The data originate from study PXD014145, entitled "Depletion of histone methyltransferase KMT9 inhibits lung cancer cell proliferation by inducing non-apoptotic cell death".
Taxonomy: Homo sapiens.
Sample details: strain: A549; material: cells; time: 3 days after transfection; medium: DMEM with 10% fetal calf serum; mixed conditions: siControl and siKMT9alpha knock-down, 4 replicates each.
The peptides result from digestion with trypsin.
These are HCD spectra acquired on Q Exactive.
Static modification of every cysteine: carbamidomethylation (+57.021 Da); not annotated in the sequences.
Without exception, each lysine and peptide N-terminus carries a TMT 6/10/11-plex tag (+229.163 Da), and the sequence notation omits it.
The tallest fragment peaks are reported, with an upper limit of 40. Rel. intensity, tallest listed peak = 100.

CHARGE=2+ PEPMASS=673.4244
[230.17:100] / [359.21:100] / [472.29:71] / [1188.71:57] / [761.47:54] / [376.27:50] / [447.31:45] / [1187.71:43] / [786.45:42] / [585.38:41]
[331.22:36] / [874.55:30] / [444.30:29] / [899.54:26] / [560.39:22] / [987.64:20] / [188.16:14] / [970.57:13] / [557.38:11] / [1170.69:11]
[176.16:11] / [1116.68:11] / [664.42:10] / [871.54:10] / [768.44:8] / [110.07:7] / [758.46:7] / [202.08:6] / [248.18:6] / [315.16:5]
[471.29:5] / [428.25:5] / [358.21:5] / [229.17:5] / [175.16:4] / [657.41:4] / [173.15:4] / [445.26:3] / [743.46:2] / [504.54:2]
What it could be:
1. EIISNLAK | almost certain
Modifications: only the fixed ones
Elemental formula: C55[13C]8H110N12[15N]2O17
Calculated monoisotopic mass: 1344.8382 Da
Mass error: -3.0 ppm
Bond coverage: 6 of 7
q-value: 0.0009
Protein's organism: Homo sapiens
Order not shown by the fragments: S4-N5
Annotated peaks:
internal SN 202.08
intact tag 230.17
internal ISN 315.16
a1 331.22
b1 359.21
y1 376.27
internal IISN 428.25
a2 444.30
y2 447.31
b2 472.29
a3 557.38
y3 560.39
b3 585.38
y4-NH3 657.41
p-H2O^2+ 664.42
y5-H2O 743.46
a5 758.46
y5 761.47
b5-H2O 768.44
b5 786.45
a6 871.54
y6 874.55
b6 899.54
b7 970.57
y7 987.64